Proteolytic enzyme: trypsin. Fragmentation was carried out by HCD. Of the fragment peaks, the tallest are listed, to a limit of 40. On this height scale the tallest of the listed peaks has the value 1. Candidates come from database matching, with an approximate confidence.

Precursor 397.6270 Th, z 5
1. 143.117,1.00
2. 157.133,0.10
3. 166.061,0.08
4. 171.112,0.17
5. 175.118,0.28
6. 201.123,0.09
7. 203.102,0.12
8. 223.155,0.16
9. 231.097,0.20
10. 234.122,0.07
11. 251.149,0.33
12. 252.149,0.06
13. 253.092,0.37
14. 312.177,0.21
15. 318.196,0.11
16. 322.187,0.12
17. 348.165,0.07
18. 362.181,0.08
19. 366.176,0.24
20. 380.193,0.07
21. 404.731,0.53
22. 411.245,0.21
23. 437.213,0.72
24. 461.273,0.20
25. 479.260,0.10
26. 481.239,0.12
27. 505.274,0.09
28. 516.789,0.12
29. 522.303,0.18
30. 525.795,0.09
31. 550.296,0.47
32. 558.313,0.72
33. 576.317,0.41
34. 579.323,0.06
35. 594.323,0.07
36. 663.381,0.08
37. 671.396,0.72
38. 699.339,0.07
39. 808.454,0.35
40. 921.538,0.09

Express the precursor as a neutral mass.
1983.099 Da, which is the difference m/z − 1.00728 multiplied by 5.

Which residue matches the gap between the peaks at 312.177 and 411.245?
The residue matching the gap of 99.068 is valine (V), residue mass 99.068.

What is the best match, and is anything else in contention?
1. GLALHDILTEIHLFVHR [99%]

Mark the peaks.
* 143.12 = a2
* 171.11 = b2
* 175.12 = y1
* 203.10 = internal TE-CO
* 223.16 = internal LH-CO
* 231.10 = internal TE
* 251.15 = internal LH
* 253.09 = internal HD
* 312.18 = y2
* 322.19 = internal ALH
* 362.18 = internal EIH-H2O
* 366.18 = internal LHD
* 380.19 = internal EIH
* 404.73 = y6 2+
* 411.25 = y3
* 437.21 = internal ALHD
* 461.27 = y7 2+
* 479.26 = internal LHDI
* 481.24 = internal TEIH
* 516.79 = y8-H2O 2+
* 525.80 = y8 2+
* 558.31 = y4
* 576.32 = y9 2+
* 671.40 = y5
* 808.45 = y6
* 921.54 = y7